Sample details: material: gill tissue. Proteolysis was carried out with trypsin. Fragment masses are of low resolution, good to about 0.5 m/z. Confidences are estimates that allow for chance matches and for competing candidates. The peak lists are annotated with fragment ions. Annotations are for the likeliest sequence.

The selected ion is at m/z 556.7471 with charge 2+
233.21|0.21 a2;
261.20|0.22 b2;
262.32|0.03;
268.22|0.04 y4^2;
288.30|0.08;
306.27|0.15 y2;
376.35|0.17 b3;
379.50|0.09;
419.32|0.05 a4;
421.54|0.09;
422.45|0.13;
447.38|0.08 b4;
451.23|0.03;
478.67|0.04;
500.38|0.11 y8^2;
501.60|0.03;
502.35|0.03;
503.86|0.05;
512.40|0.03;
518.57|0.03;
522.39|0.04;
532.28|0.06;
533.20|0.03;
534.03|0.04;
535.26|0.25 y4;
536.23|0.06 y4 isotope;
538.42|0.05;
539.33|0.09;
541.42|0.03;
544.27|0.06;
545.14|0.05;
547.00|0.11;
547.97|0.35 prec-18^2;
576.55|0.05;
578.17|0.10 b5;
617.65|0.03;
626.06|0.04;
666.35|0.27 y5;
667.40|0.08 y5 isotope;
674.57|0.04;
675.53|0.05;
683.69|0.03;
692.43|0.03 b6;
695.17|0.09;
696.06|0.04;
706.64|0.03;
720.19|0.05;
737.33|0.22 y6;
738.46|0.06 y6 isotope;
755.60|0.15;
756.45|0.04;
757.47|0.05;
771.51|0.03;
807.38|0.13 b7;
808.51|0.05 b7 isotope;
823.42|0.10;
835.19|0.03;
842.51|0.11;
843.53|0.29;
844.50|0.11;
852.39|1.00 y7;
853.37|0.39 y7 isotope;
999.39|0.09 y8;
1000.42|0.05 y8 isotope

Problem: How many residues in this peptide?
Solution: Number of residues: 9.

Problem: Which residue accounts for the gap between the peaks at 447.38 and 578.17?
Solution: The spacing of 130.79 matches methionine (M), whose residue mass is 131.04.

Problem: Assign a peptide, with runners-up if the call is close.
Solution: {"IFDAMNDMR": "99%"}